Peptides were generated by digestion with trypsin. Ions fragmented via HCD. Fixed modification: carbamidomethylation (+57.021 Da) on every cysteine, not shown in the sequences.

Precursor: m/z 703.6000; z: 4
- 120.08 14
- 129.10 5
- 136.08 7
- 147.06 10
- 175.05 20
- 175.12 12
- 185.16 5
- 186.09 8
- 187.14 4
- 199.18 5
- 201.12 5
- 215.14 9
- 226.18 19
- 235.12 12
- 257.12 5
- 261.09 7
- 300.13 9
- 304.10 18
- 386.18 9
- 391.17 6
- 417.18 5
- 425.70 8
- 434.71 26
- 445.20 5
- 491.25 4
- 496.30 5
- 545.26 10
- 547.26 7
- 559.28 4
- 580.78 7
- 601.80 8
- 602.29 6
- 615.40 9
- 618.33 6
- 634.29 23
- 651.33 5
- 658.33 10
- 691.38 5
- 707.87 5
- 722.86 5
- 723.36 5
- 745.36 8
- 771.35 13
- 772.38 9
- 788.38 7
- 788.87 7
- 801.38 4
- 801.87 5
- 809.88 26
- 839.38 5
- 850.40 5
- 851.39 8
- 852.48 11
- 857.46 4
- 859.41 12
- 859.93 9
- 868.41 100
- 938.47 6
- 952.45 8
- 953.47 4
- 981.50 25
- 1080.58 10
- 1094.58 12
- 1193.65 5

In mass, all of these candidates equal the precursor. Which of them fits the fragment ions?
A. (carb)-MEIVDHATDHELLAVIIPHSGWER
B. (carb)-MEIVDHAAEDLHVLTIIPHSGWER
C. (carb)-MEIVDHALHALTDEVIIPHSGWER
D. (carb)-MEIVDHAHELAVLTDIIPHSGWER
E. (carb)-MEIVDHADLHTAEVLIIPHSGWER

(carb)-MEIVDHALHALTDEVIIPHSGWER (C). Match counts for b and y ions: 18 for A, 16 for B, 21 for C, 16 for D and 16 for E.

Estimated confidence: 99%
Explained peaks:
a1	147.06
b1	175.05
y1	175.12
internal LT-CO	187.14
internal LT	215.14
internal PH	235.12
b2	304.10
y6^2	386.18
b3	417.18
y7-H2O^2	425.70
y7^2	434.71
internal TDEV	445.20
y8^2	491.25
b9^2	545.26
y4	547.26
b10^2	580.78
y5	634.29
b13^2	745.36
y6	771.35
b14^2	809.88
b7	839.38
y7-H2O	850.40
y7-NH3	851.39
b15^2	859.41
y7	868.41
b8	952.45
y8	981.50
y9	1094.58
y10	1193.65